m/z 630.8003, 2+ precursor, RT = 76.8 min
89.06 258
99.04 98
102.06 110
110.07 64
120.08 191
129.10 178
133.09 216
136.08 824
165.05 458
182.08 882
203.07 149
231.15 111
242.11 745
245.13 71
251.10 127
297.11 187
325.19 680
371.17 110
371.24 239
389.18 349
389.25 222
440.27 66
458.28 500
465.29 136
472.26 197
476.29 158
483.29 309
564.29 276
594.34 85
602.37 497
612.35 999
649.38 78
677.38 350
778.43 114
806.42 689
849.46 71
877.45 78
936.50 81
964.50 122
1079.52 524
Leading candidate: RFPYLEASDY
Assignment confidence: 99%
Molecular formula: C59H81N13O18
Calculated mass: 1259.5823 Da
Precursor mass error: +3.0 ppm
Matched intensity: 39%
Backbone bonds with an ion: 6 of 9
Source protein: Interleukin-13 receptor subunit alpha-2 (IL13RA2, Q14627)
Location: 198-207
Organism: Homo sapiens
Labelled peaks: 102.06 immonium E, 120.08 immonium F, 136.08 immonium Y, 182.08 y(1), 297.11 y(2), 564.29 b(4), 649.38 a(5), 677.38 b(5), 778.43 a(6), 806.42 b(6), 849.46 a(7), 877.45 b(7), 936.50 a(8), 964.50 b(8), 1079.52 b(9)

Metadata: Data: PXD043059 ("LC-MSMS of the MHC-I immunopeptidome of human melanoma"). The analysed material came from Homo sapiens. Conditions of this sample: extract: MHC class I immunoprecipitated peptides. No digest: the peptides were measured without adding a protease. Acquired on orbitrap.